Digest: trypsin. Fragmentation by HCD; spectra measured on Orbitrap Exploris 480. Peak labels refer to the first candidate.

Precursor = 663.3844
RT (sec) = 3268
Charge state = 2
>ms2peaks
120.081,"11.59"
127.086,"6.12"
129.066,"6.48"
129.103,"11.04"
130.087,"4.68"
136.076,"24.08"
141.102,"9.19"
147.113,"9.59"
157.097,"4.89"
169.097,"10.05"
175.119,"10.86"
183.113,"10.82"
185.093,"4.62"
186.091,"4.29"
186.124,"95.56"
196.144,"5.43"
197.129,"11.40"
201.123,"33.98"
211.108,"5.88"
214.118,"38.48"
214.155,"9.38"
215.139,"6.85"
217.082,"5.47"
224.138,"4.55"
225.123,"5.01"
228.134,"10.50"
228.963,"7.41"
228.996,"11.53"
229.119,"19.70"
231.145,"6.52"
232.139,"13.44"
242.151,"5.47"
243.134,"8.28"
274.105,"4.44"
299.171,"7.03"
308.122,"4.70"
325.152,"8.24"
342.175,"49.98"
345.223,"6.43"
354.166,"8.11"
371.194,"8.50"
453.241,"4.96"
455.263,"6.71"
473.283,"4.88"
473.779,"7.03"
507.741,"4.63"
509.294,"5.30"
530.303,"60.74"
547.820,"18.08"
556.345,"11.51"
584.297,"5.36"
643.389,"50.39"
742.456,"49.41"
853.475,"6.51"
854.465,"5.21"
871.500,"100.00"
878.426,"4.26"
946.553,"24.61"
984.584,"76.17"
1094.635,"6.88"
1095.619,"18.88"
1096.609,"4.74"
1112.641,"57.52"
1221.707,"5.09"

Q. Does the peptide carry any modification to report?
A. No reportable modification.

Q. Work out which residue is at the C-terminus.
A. Arginine (R)

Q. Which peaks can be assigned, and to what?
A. 175.119 y1+ +R; 232.139 y2+ +G; 345.223 y3+ +I; 473.283 y4+ +Q; 530.303 y5+ +G; 643.389 y6+ +L; 742.456 y7+ +V; 871.500 y8+ +E; 984.584 y9+ +I; 1112.641 y10+ +Q; 214.118 b2+ +NV; 342.175 b3+ +Q; 455.263 b4+ +I; 584.297 b5+ +E; 853.475 b8+ +VLG; 854.465 y8-NH3+; 1095.619 y10-NH3+; 547.820 y10-H2O++; 325.152 b3-NH3+; 186.124 a2+; 201.123 int EV-CO; 211.108 int EV-H2O; 214.155 int QI-CO; 215.139 int IE-CO; 225.123 int IE-H2O; 228.134 int VQ; 229.119 int EV; 242.151 int QI; 243.134 int IE; 299.171 int LGQ; 371.194 int QIE

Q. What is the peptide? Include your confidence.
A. NVQIEVLGQIGR 90%

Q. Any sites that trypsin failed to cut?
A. None were missed.

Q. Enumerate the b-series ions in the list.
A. b2, b3, b4, b5 and b8.

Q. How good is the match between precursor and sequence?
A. The theoretical m/z is 663.3804, which gives an error of +6.0 ppm.

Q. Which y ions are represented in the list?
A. y1, y2, y3, y4, y5, y6, y7, y8, y9 and y10.